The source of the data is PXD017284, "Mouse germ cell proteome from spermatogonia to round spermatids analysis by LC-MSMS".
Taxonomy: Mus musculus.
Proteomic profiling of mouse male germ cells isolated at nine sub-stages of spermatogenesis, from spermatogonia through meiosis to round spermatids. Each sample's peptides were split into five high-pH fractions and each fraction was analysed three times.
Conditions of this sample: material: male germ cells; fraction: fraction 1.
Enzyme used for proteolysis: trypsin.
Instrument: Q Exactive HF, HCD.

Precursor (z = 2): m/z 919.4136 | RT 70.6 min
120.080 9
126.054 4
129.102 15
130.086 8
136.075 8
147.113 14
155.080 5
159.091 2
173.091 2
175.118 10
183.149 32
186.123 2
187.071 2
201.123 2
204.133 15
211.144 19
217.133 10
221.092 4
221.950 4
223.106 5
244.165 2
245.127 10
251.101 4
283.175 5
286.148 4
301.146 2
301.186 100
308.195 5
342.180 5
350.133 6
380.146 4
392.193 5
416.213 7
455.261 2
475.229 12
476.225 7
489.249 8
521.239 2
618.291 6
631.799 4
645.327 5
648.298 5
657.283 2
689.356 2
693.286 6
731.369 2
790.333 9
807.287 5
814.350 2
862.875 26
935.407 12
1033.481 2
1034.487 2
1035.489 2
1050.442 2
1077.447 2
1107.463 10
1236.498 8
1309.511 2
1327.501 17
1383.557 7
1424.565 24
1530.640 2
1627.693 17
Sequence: LPPFFEGN(deam)GTETMDPGK
Confidence in the match: 99%
Alternatives: n/a
Modifications: deamidation on N8
Chemical formula: C82H120N18O28S
Monoisotopic mass: 1836.8240 Da
Precursor error: -6.2 ppm
Share of listed intensity explained: 70%
Backbone bonds with an ion: 13 of 16
From protein: Ribosomal oxygenase 2 (Riox2, Q8CD15)
Residues: 339-355
Measured neutral mass: 1836.813 Da
Order taken from the database: G9-E11, T12-M13
Peaks accounted for: immonium F at 120.080, y1-18 at 129.102, y1-17 at 130.086, y1 at 147.113, PG internal at 155.080, a2 at 183.149, y2-18 at 186.123, EG internal at 187.071, y2 at 204.133, b2 at 211.144, PF-28 internal at 217.133, PF internal at 245.127, y3-18 at 283.175, y3 at 301.186, b3 at 308.195, PPF internal at 342.180, PFF internal at 392.193, y4 at 416.213, b4 at 455.261, PPFF internal at 489.249, PFFE internal at 521.239, PPFFE internal at 618.291, y6 at 648.298, PFFEGN(deam) internal at 693.286, b6 at 731.369, y15^2 at 814.350, y16^2 at 862.875, y9 at 935.407, y10 at 1050.442, y11 at 1107.463, y12 at 1236.498, y13 at 1383.557, y14 at 1530.640, y15 at 1627.693